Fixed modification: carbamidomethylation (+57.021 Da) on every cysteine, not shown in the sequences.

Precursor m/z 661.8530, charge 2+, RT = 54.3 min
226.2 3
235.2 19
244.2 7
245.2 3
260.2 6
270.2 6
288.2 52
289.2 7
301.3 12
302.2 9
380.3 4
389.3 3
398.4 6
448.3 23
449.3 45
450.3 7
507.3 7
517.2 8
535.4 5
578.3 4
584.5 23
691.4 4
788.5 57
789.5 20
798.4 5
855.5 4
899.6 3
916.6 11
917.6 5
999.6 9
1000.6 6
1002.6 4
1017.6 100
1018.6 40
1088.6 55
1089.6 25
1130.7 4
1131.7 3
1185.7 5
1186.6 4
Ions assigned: 450.3 (y3 +FQR), 578.3 (y5 +AG), 691.4 (y6 +L), 788.5 (y7 +P), 916.6 (y8 +Q), 1017.6 (y9 +T), 1088.6 (y10 +A), 1185.7 (y11 +P), 235.2 (b2 +HP), 535.4 (b5 +ATQ), 899.6 (y8-NH3), 999.6 (y9-H2O), 584.5 (y11-H2O++), 288.2 (b3-H2O), 389.3 (b4-H2O), 517.2 (b5-H2O), 798.4 (b8-H2O), 855.5 (b9-H2O), 1002.6 (b10-H2O), 1130.7 (b11-H2O), 789.5 (y7 iso1), 917.6 (y8 iso1), 1018.6 (y9 iso1), 1089.6 (y10 iso1), 1186.6 (y11 iso1)
Proposed sequence: HPATQPLAGFQR
Estimated confidence: firm
Runners-up: none found
Organism: Bdellovibrio bacteriovorus
Neutral mass: 1321.691 Da
Order taken from the database: A8-G9, F10-R12

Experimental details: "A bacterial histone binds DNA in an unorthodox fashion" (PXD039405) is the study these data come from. Recorded for this sample: organism: Bdellovibrio bacteriovorus; material: cells; extract: sucrose gradient top fraction (soluble cytosolic proteins); method: LTQ Orbitrap Velos, CID, 120 min stepped gradient. Proteolysis: trypsin. Precursors were fragmented using CID. Fragments were measured at unit resolution, so match them within 0.5 m/z.